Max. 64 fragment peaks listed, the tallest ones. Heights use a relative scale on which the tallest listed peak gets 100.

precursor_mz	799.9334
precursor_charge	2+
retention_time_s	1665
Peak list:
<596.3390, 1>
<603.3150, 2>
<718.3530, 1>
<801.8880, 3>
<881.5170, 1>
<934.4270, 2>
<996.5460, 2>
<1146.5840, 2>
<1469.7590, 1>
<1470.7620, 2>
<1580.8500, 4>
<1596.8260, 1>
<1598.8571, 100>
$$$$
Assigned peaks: {"718.3530": "y5", "881.5170": "b8", "934.4270": "y7", "996.5460": "b9", "1146.5840": "y9", "1470.7620": "y12", "1598.8571": "p"}
First choice: KPQVLVTDDWELR, probability 0.90
Mods: none; Chemical formula: C72H115N19O22; Explained intensity: 90%; Bonds covered: 5 of 12; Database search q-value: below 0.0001; Precursor neutral mass: 1597.852 Da; Stretches of unproven order: P2-V4, L5-V6, T7-D8, W10-R13

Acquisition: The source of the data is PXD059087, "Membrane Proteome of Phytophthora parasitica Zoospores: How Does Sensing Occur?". The origin of the sample is Phytophthora nicotianae. The study asks which membrane proteins of Phytophthora parasitica zoospores could mediate environmental sensing, and whether they are polarized between flagella and cell body. Flagella and cell bodies were separated by vortexing, enriched for membrane proteins, gel-fractionated into bands and analysed by label-free LC-MS/MS in four biological replicates per fraction. Digestion protease: trypsin. The mass spectrometer was timsTOF Pro.